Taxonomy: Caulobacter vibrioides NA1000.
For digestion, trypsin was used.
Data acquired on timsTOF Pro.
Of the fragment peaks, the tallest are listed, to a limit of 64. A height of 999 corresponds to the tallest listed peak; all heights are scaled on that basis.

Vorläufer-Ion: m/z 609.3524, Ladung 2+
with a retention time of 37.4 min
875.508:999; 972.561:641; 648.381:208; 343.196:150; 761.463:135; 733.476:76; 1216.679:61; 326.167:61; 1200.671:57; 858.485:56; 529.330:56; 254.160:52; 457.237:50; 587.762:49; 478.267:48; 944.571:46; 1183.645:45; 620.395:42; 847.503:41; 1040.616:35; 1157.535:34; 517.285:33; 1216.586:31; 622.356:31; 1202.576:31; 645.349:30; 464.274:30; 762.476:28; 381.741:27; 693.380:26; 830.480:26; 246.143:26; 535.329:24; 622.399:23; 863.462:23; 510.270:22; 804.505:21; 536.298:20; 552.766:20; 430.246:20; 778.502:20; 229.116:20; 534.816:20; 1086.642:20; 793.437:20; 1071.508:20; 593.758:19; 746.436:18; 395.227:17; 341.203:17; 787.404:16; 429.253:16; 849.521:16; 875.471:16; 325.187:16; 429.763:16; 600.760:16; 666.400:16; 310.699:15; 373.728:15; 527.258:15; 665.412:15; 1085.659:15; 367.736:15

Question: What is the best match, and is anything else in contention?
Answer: PRPPSLLNPLN (0.99)

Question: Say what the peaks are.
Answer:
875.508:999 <b8>; 972.561:641 <b9>; 648.381:208 <b6>; 343.196:150 <y3>; 761.463:135 <b7>; 733.476:76 <unknown>; 1216.679:61 <unknown>; 326.167:61 <y3-NH3>; 1200.671:57 <unknown>; 858.485:56 <b8-NH3>; 529.330:56 <unknown>; 254.160:52 <b2>; 457.237:50 <y4>; 587.762:49 <unknown>; 478.267:48 <b9-NH3++>; 944.571:46 <unknown>; 1183.645:45 <unknown>; 620.395:42 <unknown>; 847.503:41 <unknown>; 1040.616:35 <unknown>; 1157.535:34 <unknown>; 517.285:33 <b5-H2O>; 1216.586:31 <unknown>; 622.356:31 <int(PPSLLN)>; 1202.576:31 <unknown>; 645.349:30 <unknown>; 464.274:30 <unknown>; 762.476:28 <unknown>; 381.741:27 <unknown>; 693.380:26 <unknown>; 830.480:26 <unknown>; 246.143:26 <y2>; 535.329:24 <unknown>; 622.399:23 <unknown>; 863.462:23 <unknown>; 510.270:22 <unknown>; 804.505:21 <unknown>; 536.298:20 <unknown>; 552.766:20 <unknown>; 430.246:20 <unknown>; 778.502:20 <unknown>; 229.116:20 <y2-NH3>; 534.816:20 <b10-NH3++>; 1086.642:20 <unknown>; 793.437:20 <unknown>; 1071.508:20 <unknown>; 593.758:19 <unknown>; 746.436:18 <unknown>; 395.227:17 <int(PPSL)>; 341.203:17 <unknown>; 787.404:16 <unknown>; 429.253:16 <b8-H2O++>; 849.521:16 <unknown>; 875.471:16 <unknown>; 325.187:16 <y3-H2O>; 429.763:16 <unknown>; 600.760:16 <unknown>; 666.400:16 <unknown>; 310.699:15 <unknown>; 373.728:15 <unknown>; 527.258:15 <unknown>; 665.412:15 <unknown>; 1085.659:15 <unknown>; 367.736:15 <unknown>

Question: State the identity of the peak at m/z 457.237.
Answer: For m/z 457.237, the assignment is y4: the last 4 residues (NPLN), charge 1+.

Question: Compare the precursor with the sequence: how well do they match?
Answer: m/z (calc) = 609.3537; error = -2.1 ppm.